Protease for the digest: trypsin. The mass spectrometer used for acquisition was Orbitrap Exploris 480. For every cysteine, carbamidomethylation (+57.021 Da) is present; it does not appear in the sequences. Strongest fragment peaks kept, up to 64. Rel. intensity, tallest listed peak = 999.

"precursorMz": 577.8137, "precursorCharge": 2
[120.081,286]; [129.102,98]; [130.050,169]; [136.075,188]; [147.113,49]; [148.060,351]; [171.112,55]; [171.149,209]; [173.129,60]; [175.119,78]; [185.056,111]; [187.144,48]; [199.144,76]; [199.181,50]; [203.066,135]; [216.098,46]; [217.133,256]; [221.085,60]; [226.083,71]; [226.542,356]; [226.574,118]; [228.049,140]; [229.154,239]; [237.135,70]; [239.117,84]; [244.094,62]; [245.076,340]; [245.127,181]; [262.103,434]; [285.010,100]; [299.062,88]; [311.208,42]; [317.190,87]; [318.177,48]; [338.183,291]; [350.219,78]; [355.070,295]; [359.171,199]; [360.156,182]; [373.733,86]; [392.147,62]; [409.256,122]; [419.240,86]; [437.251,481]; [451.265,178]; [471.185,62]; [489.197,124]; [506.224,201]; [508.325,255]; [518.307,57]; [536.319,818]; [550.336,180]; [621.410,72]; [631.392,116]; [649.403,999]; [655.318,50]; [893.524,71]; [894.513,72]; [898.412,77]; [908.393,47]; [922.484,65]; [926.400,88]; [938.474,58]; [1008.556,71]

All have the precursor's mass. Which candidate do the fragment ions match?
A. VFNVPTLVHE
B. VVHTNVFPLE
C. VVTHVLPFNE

Option C: VVTHVLPFNE. Series b and y, matched ions: 1 for A, 3 for B and 9 for C.

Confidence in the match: 0.99
Ions assigned: b6 at 649.40; b5 at 536.32; b4 at 437.25; y2 at 262.10; y1 at 148.06; y2-NH3 at 245.08; int VTH at 338.18; immonium F at 120.08; int PF-CO at 217.13; a5 at 508.33; a2 at 171.15; y4 at 506.22; int PFN at 359.17; int PF at 245.13; int THVL at 451.27; y1-H2O at 130.05; y4-NH3 at 489.20; a4 at 409.26; b6-H2O at 631.39; b4-H2O at 419.24; b7^2+ at 373.73; int HVL at 350.22; b2 at 199.14; a6 at 621.41; b8 at 893.52; int HV at 237.14; y3-NH3 at 392.15; y2-H2O at 244.09; y8-H2O at 938.47; b5-H2O at 518.31